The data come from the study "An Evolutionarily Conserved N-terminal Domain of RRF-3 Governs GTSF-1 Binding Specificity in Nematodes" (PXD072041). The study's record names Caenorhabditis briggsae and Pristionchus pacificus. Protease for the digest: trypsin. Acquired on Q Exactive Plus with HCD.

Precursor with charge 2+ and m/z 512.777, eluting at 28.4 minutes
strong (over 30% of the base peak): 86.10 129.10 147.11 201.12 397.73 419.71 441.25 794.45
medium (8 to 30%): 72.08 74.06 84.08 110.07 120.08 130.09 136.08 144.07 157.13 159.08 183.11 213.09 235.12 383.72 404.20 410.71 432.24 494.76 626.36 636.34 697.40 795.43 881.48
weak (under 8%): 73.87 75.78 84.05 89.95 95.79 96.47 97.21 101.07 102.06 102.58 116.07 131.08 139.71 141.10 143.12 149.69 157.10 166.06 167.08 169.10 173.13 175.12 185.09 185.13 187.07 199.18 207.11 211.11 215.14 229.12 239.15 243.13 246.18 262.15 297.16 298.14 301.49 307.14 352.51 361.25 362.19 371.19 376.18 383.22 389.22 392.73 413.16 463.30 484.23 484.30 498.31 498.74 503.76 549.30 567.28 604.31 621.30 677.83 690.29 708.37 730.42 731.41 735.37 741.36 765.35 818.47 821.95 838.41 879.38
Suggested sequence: [Acetyl]-TSPAQHTLK
Assignment confidence: high, 99%
Alternatives: -
PTMs: acetylation on the N-terminus
Molecular formula: C44H73N13O15
Backbone bonds with an ion: 8 of 8
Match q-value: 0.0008
Order not shown by the fragments: none
Peak annotations:
m/z 147.11: y1
m/z 361.25: y3
m/z 498.31: y4
m/z 626.36: y5
m/z 697.40: y6
m/z 794.45: y7
m/z 397.73: y7^2
m/z 881.48: y8
m/z 441.25: y8^2
m/z 144.07: b1
m/z 765.35: b7
m/z 129.10: y1-H2O
m/z 130.09: y1-NH3
m/z 389.22: y7-NH3^2
m/z 432.24: y8-H2O^2
m/z 213.09: b2-H2O
m/z 116.07: a1
m/z 141.10: internal PA-CO
m/z 157.10: internal SP-CO
m/z 167.08: internal SP-H2O
m/z 169.10: internal PA
m/z 185.09: internal SP
m/z 215.14: internal TL
m/z 297.16: internal PAQ
m/z 74.06: T immonium
m/z 84.05: Q-NH3 immonium
m/z 84.08: K-NH3 immonium
m/z 86.10: L/I immonium
m/z 101.07: Q immonium
m/z 110.07: H immonium